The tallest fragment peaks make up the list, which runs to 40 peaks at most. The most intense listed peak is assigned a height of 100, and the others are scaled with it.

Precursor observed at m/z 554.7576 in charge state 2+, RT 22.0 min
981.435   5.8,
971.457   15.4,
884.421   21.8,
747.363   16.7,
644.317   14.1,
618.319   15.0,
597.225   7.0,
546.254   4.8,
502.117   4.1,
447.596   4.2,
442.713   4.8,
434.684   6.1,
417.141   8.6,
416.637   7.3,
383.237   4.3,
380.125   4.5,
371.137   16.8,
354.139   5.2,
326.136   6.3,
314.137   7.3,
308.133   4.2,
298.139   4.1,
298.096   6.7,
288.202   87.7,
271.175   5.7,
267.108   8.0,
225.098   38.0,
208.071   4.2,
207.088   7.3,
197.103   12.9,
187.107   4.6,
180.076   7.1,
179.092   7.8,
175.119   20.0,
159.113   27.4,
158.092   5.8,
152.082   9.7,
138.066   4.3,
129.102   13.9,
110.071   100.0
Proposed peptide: HSHESQDLR, probability 99%
Molecular formula: C44H69N17O17
Calculated mass: 1107.5057 Da
Precursor error: -4.6 ppm
Bond coverage: 6 of 8
Protein: Histidine-rich glycoprotein (HRG, P04196)
Residues the ladder does not order: S5-D7
Marked peaks: immonium H = 110.071, y2 = 288.202, b2 = 225.098, y7 = 884.421, y1 = 175.119, y6 = 747.363, y8 = 971.457, y5 = 618.319, a2 = 197.103, int HE = 267.108, b2-18 = 207.088, y1-17 = 158.092, y2-17 = 271.175, int SHE = 354.139, y7^2+ = 442.713

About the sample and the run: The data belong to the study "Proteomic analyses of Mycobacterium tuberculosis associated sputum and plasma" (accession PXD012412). The study's record names Mycobacterium tuberculosis and Homo sapiens. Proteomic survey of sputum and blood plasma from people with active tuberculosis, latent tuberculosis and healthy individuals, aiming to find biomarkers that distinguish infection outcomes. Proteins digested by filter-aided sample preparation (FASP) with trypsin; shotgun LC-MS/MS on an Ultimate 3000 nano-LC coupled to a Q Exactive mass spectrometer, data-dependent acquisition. Protease used: trypsin. Measured on Q Exactive (HCD).